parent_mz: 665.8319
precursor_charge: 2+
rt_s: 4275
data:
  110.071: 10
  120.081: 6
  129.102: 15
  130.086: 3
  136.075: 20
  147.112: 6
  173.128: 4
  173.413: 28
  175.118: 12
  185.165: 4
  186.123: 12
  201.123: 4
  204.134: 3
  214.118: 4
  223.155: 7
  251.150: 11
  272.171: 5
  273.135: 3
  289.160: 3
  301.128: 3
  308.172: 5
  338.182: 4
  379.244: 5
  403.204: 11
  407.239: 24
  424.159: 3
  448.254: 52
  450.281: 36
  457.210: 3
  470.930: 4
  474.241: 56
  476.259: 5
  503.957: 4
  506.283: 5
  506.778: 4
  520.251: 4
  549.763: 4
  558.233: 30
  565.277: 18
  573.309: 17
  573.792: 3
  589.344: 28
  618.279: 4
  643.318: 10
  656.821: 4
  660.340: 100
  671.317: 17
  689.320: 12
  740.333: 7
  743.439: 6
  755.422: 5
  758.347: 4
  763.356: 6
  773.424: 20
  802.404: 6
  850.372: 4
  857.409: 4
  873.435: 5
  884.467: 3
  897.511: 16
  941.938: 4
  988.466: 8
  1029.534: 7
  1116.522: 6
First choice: HIGVC[Trioxidation]ISVANNR [low]; or HLGVC[Trioxidation]ISVANNR [low]
Ion assignments (best match): 660.340 = y6 | 474.241 = y4 | 558.233 = b5 | 407.239 = b4 | 773.424 = y7 | 671.317 = b6 | 573.309 = y5 | 175.118 = y1 | 403.204 = y3 | 251.150 = b2 | 110.071 = imm(H) | 643.318 = y6-NH3 | 223.155 = a2 | 740.333 = b7-H2O | 308.172 = b3 | 379.244 = a4 | 201.123 = int(IS) | 173.128 = int(IS-CO) | 758.347 = b7 | 857.409 = b8 | 656.821 = parent-H2O++ | 289.160 = y2 | 457.210 = y4-NH3

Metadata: The biological source of the sample is Homo sapiens. The study maps metabolic rewiring during human neocortical development, following neocortex-derived neuroepithelial stem cells as they differentiate into neurons over four months with quantitative proteomics. Findings were checked in cerebro-cortical organoids and in a microdissected human neocortical specimen. enzyme=trypsin. For these measurements the instrument was Orbitrap Fusion and fragmentation was done by HCD.